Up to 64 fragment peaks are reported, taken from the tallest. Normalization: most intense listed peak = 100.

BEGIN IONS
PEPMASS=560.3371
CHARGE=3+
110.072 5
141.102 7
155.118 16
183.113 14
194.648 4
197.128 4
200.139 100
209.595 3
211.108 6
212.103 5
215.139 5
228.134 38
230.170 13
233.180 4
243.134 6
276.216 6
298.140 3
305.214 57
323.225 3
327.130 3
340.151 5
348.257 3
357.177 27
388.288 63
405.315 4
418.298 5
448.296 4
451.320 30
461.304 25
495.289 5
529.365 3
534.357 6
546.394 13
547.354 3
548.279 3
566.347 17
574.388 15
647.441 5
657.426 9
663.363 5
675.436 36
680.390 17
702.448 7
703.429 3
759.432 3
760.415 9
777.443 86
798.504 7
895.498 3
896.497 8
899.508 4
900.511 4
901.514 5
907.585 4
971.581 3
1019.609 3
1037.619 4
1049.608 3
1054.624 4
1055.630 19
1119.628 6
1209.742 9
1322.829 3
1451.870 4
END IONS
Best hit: NIELK(tmtpro)PNDK(tmtpro)
Conf.: almost certain, 99%
Molecular formula: C62[13C]14H129N15[15N]4O22
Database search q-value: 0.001
Fragment annotation:
200.14  a2
777.44  y4
305.21  tag ion
228.13  b2
675.44  int(ELK(tmtpro))
451.32  y1
357.18  b3
680.39  y3
566.35  y2
546.39  int(LK(tmtpro))
1209.74  y5
657.43  int(ELK(tmtpro)-H2O)
760.42  y4-NH3
211.11  b2-NH3
243.13  int(IE)
212.10  int(PN)
663.36  y3-NH3
215.14  int(IE-CO)
340.15  b3-NH3
1451.87  y7
1322.83  y6
759.43  y4-H2O
327.13  int(PND)

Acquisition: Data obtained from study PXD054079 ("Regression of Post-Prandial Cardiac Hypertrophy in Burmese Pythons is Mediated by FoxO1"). The specimen is from Python bivittatus. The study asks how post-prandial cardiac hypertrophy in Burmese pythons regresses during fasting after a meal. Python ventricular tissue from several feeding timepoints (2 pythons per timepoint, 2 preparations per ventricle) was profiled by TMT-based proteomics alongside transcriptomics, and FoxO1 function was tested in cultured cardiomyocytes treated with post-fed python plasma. Experimental condition: material: heart ventricle tissue; mixed: pooled feeding timepoints (TMT multiplex). Digestion of the proteins employed trypsin. The mass spectrometer was Q Exactive HF-X. Fragment peaks have been charge-reduced to 1+ wherever their charge could be determined.